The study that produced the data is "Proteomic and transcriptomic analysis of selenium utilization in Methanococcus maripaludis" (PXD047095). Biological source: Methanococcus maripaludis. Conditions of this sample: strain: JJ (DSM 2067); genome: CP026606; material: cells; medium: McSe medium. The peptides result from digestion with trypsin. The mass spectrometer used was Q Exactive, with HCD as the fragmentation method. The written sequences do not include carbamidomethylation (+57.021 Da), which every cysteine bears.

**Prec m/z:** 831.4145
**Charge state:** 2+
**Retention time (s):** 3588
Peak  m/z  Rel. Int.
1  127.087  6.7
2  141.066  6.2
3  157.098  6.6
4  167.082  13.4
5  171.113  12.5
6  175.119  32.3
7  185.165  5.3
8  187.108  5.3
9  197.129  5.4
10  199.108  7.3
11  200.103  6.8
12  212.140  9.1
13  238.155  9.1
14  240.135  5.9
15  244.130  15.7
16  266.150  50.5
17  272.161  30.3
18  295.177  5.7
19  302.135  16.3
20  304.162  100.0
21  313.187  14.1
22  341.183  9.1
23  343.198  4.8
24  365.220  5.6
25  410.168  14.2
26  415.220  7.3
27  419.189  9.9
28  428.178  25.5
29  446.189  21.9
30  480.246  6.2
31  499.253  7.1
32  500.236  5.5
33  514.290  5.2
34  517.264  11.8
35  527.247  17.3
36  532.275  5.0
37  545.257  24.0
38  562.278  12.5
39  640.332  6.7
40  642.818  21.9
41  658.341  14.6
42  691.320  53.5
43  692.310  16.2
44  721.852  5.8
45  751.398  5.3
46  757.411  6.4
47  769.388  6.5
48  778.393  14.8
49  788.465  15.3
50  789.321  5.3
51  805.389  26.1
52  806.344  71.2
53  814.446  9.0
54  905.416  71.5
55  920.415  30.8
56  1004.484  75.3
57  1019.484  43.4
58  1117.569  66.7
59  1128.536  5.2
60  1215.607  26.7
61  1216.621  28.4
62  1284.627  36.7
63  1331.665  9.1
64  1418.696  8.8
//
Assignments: 175.119: y1 +R | 562.278: y4 +QCV | 691.320: y5 +E | 806.344: y6 +D | 905.416: y7 +V | 1004.484: y8 +V | 1117.569: y9 +I | 1331.665: y11 +DV | 1418.696: y12 +S | 244.130: b3 +SGV | 446.189: b5 +SD | 545.257: b6 +V | 658.341: b7 +I | 757.411: b8 +V | 789.321: y6-NH3 | 428.178: b5-H2O | 527.247: b6-H2O | 640.332: b7-H2O | 517.264: a6 | 157.098: int GV | 187.108: int VS | 302.135: int VSD | 415.220: int SDVI
Plausible peptides:
- SGVSDVIVVDEQCVR: 0.99
Calculated monoisotopic mass: 1660.8090 Da | Explained intensity: 47% | Bond coverage: 10 of 14 | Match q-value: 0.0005 | Protein: Acetyl-CoA decarbonylase/synthase complex subunit alpha (cdhA, A0A2L1C7U5) | Location: 304-318 | Organism: Methanococcus maripaludis | Observed mass: 1660.814 Da | Residues whose order the peaks leave open: S1-V3, Q12-V14